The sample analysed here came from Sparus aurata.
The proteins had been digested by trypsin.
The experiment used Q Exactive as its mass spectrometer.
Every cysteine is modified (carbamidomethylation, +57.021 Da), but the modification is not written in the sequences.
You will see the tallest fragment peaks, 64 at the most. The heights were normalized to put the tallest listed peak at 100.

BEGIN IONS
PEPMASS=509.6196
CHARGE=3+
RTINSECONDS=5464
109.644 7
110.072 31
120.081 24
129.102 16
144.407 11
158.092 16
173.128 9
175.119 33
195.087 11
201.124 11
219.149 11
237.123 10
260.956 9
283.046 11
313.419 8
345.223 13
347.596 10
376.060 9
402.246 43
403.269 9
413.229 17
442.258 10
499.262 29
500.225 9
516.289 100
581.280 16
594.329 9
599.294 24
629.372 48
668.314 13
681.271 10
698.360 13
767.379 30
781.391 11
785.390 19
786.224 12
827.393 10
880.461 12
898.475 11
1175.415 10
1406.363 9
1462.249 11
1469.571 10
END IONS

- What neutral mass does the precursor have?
  1525.837 Da [(m/z − 1.00728) × 3].

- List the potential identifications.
  VFGHSAVSLLNGGLR
Assignment confidence: 99%

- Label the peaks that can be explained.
  imm(H) 110.072 | imm(F) 120.081 | y1-NH3 158.092 | SL-CO internal 173.128 | y1 175.119 | GH internal 195.087 | SL internal 201.124 | a2 219.149 | y3 345.223 | y4 402.246 | y5-NH3 499.262 | y5 516.289 | b6-H2O 581.280 | b6 599.294 | y6 629.372 | b7 698.360 | b8-H2O 767.379 | b8 785.390 | b9-H2O 880.461 | b9 898.475

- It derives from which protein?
  Sulfurtransferase (LOC115586021, A0A671WCE7), residues 114 to 128.